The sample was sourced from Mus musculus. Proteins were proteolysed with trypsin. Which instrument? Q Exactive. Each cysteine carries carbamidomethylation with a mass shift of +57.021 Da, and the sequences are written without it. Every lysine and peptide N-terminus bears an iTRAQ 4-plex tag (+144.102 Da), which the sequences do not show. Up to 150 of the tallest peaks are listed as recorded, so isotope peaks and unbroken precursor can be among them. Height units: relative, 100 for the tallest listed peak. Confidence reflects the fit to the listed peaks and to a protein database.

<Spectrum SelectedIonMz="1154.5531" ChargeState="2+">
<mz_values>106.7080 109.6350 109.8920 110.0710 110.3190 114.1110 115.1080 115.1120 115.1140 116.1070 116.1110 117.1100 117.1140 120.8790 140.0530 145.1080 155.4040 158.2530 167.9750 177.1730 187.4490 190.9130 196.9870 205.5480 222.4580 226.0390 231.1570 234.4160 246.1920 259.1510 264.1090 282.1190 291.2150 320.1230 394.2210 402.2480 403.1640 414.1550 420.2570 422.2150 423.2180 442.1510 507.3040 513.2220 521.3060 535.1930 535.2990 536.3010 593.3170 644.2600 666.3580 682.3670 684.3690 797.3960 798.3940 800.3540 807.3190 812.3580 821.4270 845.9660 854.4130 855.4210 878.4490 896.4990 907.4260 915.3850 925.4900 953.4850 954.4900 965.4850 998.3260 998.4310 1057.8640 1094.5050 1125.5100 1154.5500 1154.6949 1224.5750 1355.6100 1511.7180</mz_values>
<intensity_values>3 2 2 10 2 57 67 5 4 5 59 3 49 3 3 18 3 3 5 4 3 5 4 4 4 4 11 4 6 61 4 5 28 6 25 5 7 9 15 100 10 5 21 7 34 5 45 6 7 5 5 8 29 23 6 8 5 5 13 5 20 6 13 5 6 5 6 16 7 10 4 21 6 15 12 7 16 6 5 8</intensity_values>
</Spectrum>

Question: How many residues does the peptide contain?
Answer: 17 residues in total.

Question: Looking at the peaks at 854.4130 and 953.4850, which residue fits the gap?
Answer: With a residue mass of 99.0684, valine (V) matches the gap of 99.0720.

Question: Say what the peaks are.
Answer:
- y1+, 291.2150
- y2+, 420.2570
- y3+, 521.3060
- y4+, 684.3690
- y5+, 821.4270
- y6+, 878.4490
- y7+, 965.4850
- y8+, 1125.5100
- y9+, 1224.5750
- y10+, 1355.6100
- y12+, 1511.7180
- b1+, 259.1510
- b2+, 422.2150
- b3+, 535.2990
- b4+, 682.3670
- b5+, 797.3960
- b6+, 854.4130
- b7+, 953.4850
- y2-H2O+, 402.2480
- y4-H2O+, 666.3580
- a1+, 231.1570
- a2+, 394.2210
- a3+, 507.3040
- a7+, 925.4900
- precursor++, 1154.5500
- int(SGH-H2O), 264.1090
- int(SGH), 282.1190
- int(FDG), 320.1230
- int(DGVM), 403.1640
- int(CSGH), 442.1510
- immonium H, 110.0710
- intact tag, 145.1080
- reporter ion, 114.1110
- reporter ion, 115.1080
- reporter ion, 115.1120
- reporter ion, 115.1140
- reporter ion, 116.1070
- reporter ion, 116.1110
- reporter ion, 117.1100
- reporter ion, 117.1140
- b2+ isotope, 423.2180
- b3+ isotope, 536.3010
- b5+ isotope, 798.3940
- b6+ isotope, 855.4210
- b7+ isotope, 954.4900

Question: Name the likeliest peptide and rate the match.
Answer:
1. NYIFDGVMVCSGHYTEK 0.99

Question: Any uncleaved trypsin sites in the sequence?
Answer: No missed cleavages.

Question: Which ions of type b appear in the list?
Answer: b1, b2, b3, b4, b5, b6 and b7.

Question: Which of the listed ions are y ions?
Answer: y1, y2, y3, y4, y5, y6, y7, y8, y9, y10 and y12.